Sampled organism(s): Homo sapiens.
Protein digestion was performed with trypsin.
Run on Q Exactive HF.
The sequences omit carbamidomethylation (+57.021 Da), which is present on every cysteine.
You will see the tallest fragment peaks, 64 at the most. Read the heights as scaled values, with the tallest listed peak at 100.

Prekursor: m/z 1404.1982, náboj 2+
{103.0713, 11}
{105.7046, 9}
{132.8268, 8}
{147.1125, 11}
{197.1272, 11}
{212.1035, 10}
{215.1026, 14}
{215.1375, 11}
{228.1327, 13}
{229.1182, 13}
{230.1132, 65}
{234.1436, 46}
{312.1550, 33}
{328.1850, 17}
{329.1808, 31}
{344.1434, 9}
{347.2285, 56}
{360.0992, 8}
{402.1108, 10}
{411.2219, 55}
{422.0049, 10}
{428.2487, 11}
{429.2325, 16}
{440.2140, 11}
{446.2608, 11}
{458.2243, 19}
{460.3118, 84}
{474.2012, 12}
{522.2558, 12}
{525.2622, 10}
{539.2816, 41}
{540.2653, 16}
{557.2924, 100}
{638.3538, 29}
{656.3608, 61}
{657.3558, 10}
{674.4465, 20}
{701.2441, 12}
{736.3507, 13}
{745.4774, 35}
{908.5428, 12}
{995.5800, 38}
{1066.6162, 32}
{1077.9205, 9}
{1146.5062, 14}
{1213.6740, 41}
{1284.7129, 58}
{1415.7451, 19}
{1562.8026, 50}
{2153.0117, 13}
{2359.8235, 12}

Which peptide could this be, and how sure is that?
VDLTQVMDDEVFMAFASYATIILSK 99%

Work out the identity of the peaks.
147.1125: y_1 | 234.1436: y_2 | 347.2285: y_3 | 460.3118: y_4 | 674.4465: y_6 | 745.4774: y_7 | 908.5428: y_8 | 995.5800: y_9 | 1066.6162: y_10 | 1213.6740: y_11 | 1284.7129: y_12 | 1415.7451: y_13 | 1562.8026: y_14 | 215.1026: b_2 | 328.1850: b_3 | 429.2325: b_4 | 557.2924: b_5 | 656.3608: b_6 | 1146.5062: b_10 | 411.2219: b_4-H2O | 539.2816: b_5-H2O | 540.2653: b_5-NH3 | 638.3538: b_6-H2O | 197.1272: internal-LT-H2O | 212.1035: internal-TQ-H2O | 215.1375: internal-LT | 228.1327: internal-QV | 229.1182: internal-DL | 230.1132: internal-TQ | 329.1808: internal-TQV | 344.1434: internal-DEV | 458.2243: internal-DLTQ | 474.2012: internal-QVMD